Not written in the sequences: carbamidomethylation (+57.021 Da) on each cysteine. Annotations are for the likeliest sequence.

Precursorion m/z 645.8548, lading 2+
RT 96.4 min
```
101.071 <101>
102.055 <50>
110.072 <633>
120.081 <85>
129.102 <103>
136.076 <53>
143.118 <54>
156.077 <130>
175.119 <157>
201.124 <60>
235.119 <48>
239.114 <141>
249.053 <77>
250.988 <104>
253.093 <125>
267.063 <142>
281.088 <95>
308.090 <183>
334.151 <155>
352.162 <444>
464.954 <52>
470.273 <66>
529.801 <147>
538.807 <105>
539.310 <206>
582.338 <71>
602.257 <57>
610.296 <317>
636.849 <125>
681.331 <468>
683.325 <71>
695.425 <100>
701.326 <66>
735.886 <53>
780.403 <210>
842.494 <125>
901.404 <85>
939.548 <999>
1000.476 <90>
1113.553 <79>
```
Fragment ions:
- 175.119: y1
- 582.338: y4
- 695.425: y5
- 842.494: y6
- 939.548: y7
- 470.273: y7^2
- 538.807: y8^2
- 352.162: b3
- 334.151: b3-18
- 636.849: p-18^2
- 235.119: internal-HP
- 253.093: internal-DH
- 110.072: H immonium
- 120.081: F immonium
ID: VDHPFLFFIR (prob. 0.95); or VDHPFIFFIR (prob. 0.05)
These differ only by I and L, which have the same mass.
Formula: C65H91N15O13
Intensity explained: 50%
Cleavages seen: 6 of 9
Measured neutral mass: 1289.695 Da
Order not shown by the fragments: V1-D2, F7-I9
Probably co-isolated: THFDTVAEVLKVETQVVAGTNYR [z=4] - b2 239.114, b5 602.257, y5 610.296, y6 681.331, b6 701.326, y7 780.403, b8 901.404, b9 1000.476, b10 1113.553

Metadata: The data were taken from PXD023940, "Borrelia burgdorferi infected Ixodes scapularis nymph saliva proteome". Experimental condition: organism: Ixodes scapularis; material: saliva. Proteins were subjected to digestion with trypsin. Data were collected on Q Exactive.